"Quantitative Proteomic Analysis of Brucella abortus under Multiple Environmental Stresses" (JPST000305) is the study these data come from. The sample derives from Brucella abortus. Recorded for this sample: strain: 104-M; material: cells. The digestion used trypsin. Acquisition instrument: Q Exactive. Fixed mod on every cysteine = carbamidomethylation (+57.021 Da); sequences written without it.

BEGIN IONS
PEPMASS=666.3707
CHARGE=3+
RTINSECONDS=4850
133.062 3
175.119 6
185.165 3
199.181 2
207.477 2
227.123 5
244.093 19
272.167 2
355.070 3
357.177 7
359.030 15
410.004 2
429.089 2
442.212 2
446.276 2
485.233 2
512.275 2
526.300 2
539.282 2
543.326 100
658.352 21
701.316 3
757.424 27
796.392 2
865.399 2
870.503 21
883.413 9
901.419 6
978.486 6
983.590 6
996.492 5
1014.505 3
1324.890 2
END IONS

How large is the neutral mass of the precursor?
Take the m/z, subtract 1.00728, multiply what remains by 3, and you get 1996.090 Da.

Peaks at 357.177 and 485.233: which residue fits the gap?
The spacing of 128.056 matches glutamine (Q), whose residue mass is 128.059.

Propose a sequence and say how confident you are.
DQLQDTLSLLLVDPSLAR (99%)

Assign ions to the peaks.
175.12 → y1
446.28 → y4
543.33 → y5
272.17 → y5^2
658.35 → y6
757.42 → y7
870.50 → y8
983.59 → y9
244.09 → b2
357.18 → b3
485.23 → b4
701.32 → b6
901.42 → b8
1014.51 → b9
526.30 → y5-17
796.39 → b7-18
883.41 → b8-18
996.49 → b9-18

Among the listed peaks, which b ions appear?
b2, b3, b4, b6, b8 and b9.

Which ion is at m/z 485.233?
m/z 485.233 is due to b4, that is, the first 4 residues (DQLQ), charge 1+.

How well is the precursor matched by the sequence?
The error is +3.1 ppm, given a calculated m/z of 666.3686.